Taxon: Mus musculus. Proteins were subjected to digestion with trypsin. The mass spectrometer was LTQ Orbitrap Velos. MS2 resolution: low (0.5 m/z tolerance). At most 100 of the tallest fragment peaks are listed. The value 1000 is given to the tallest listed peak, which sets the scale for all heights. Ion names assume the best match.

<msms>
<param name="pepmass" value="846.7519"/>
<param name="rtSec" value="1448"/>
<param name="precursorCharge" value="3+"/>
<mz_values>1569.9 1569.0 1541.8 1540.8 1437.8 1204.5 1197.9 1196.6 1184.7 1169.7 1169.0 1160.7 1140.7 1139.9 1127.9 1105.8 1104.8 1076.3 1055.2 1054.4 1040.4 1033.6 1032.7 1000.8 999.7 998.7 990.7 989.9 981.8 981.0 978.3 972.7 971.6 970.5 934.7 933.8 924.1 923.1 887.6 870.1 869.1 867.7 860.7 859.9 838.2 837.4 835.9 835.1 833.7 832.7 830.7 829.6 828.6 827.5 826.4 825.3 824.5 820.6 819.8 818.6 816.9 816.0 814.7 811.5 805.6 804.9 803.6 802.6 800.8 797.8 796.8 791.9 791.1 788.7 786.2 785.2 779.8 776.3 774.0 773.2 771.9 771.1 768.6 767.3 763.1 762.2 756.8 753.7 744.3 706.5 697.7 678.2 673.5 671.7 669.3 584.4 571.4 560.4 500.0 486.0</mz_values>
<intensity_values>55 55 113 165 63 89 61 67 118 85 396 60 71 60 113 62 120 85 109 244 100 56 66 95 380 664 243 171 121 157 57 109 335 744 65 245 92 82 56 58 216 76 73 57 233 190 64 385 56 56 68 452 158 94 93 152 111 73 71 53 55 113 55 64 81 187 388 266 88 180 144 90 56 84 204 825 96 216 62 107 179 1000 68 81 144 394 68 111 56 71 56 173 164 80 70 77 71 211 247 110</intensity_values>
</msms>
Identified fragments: b10++ at 486.0 | y9++ at 500.0 | y5 at 560.4 | b6 at 584.4 | y6 at 673.5 | b14++ at 678.2 | b15++ at 706.5 | b16++ at 771.1 | y15++ at 785.2 | y7 at 802.6 | b9-H2O at 824.5 | b9-NH3 at 825.3 | b9-NH3 isotope at 826.4 | b19++ at 933.8 | b10 at 970.5 | b10 isotope at 971.6 | y19++ at 978.3 | b20++ at 989.9 | y9 at 998.7 | y9 isotope at 999.7 | b21++ at 1054.4 | b22++ at 1104.8 | y22++ or y10 at 1127.9 | b23++ at 1169.0 | y11 at 1184.7 | b12 at 1196.6 | b24++ at 1204.5 | b16 at 1540.8 | b16 isotope at 1541.8 | y15 at 1569.0 | y15 isotope at 1569.9
Sequence: GARPSDSNGQPEGTGEPVELKTQAL 99%
Modifications: none | Chemical formula: C105H172N32O41 | Theoretical neutral mass: 2537.2358 Da | Intensity explained: 49% | Bonds covered: 13 of 24 | Order not fixed by the main ion series: G1-D6, S7-Q10, P11-E12, G13-T14, P17-V18